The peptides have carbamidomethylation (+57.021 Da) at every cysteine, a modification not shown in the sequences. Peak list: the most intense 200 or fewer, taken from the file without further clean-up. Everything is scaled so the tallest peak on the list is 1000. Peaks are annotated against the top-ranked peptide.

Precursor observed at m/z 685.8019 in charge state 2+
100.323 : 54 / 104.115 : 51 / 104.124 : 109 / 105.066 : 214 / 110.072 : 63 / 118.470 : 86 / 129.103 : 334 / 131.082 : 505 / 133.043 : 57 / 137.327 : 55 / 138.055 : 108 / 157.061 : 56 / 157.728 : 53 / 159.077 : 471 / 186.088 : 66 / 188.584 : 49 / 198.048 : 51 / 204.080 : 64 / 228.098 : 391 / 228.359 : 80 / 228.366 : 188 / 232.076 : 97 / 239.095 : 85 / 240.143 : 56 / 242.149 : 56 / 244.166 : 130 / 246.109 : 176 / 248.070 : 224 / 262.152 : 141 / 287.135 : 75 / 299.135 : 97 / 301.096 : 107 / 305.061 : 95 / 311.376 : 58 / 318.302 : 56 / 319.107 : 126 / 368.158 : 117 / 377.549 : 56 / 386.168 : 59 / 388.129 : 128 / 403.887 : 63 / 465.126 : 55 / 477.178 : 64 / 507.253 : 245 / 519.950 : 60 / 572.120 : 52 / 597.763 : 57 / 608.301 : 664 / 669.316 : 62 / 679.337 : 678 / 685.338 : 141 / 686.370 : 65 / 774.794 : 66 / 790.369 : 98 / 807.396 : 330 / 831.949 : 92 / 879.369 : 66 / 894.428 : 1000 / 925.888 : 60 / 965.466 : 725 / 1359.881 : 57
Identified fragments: y9 894.428 | y10 965.466 | y7 679.337 | y6 608.301 | a2 131.082 | b2 159.077 | b3-H2O 228.098 | y8 807.396 | y5 507.253 | internal SC 248.070 | b3 246.109 | y2 262.152 | b4-H2O 388.129 | internal ASC 319.107 | internal ASC-H2O 301.096 | y8-NH3 790.369 | internal CA 232.076 | internal ASQ 287.135 | b5 477.178 | internal CA-CO 204.080 | y12-H2O^2+ 597.763 | immonium C(cam) 133.043
ID: SASCASQATSSASR - 99%
Modified residues: only the fixed ones | Formula: C50H87N19O24S | Error: +0.0 ppm | Backbone bonds with an ion: 9 of 13 | Measured neutral mass: 1369.589 Da | Order taken from the database: S1-A2, S10-A12, S13-R14

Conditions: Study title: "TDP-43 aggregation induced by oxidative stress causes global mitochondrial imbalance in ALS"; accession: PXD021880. In terms of species, the sample is from Mus musculus. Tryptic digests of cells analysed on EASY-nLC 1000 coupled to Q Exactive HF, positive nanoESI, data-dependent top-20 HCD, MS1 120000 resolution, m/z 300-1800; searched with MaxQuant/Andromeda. enzyme=trypsin. Instrument for these spectra: Q Exactive HF. Note that fragments of known charge are reported as if singly charged.